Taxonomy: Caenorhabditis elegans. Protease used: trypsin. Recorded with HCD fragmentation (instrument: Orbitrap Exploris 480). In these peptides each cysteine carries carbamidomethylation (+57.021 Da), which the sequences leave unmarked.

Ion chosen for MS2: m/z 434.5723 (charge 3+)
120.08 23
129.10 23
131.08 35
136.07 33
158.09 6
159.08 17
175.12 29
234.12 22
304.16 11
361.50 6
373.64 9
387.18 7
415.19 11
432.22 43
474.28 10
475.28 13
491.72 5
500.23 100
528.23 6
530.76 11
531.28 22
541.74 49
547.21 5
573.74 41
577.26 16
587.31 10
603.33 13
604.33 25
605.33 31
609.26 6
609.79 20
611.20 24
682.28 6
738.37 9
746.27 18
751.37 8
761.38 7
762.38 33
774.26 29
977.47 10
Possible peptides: {"KLGEVKDDLER": "very likely, 90%"}
Monoisotopic mass: 1300.6987 Da; Cleavages seen: 4 of 10; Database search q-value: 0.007; Organism: Caenorhabditis elegans; Observed mass: 1300.695 Da
Peak labels: {"158.09": "y1-NH3", "175.12": "y1", "304.16": "y2", "530.76": "y9++", "587.31": "y10++"}